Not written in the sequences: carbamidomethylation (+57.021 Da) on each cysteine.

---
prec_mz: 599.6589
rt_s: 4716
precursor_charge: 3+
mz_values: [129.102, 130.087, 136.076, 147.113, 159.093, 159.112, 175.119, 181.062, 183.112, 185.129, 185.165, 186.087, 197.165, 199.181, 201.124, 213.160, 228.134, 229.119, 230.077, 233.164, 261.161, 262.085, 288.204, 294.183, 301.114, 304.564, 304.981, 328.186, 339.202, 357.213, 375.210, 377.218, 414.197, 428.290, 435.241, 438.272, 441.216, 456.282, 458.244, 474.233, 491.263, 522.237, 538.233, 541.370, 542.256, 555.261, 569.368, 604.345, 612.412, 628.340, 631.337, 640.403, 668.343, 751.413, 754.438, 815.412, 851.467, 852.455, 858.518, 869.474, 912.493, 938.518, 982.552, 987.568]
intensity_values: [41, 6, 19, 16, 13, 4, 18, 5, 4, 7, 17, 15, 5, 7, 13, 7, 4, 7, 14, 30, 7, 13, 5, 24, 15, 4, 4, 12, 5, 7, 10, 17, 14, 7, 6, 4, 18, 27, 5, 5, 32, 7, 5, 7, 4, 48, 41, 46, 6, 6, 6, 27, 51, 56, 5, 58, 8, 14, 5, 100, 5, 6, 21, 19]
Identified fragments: y1 = 147.11; y2 = 294.18; y3 = 441.22; y4 = 555.26; y5 = 668.34; y6 = 815.41; b3 = 357.21; b4 = 456.28; b5 = 569.37; b6 = 640.40; b7 = 754.44; b8 = 869.47; b8(2+) = 435.24; b9 = 982.55; y1-H2O = 129.10; y1-NH3 = 130.09; y3-CH4SO = 377.22; y4-CH4SO = 491.26; y4-NH3 = 538.23; y5-CH4SO = 604.35; y6-CH4SO = 751.41; b3-H2O = 339.20; b4-H2O = 438.27; b8-H2O = 851.47; b8-NH3 = 852.46; a4 = 428.29; a5 = 541.37; a6 = 612.41; int. LA = 185.13; int. VL-CO = 185.17; int. AN = 186.09; int. LD-CO = 201.12; int. VL = 213.16; int. IN = 228.13; int. LD = 229.12; int. ND = 230.08; int. LF-CO = 233.16; int. LF = 261.16; int. NM[+15.9949] = 262.09; int. AND = 301.11; int. LDV = 328.19; int. LAND = 414.20; int. FINM[+15.9949] = 522.24
Putative peptide: KLDVLANDLFINM[+15.9949]FK
ID confidence: 99%
Competing matches: -
PTMs: oxidation on M13; Elemental formula: C83H133N19O23S; Monoisotopic mass: 1795.9542 Da; Mass error: +0.3 ppm; Explained intensity: 85%; Bonds covered: 12 of 14; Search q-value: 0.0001; Stretches of unproven order: K1-D3

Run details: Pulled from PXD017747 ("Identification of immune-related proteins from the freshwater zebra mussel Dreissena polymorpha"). The biological material was derived from Dreissena polymorpha. The proteins underwent trypsin digestion. Instrument for these spectra: Q Exactive HF.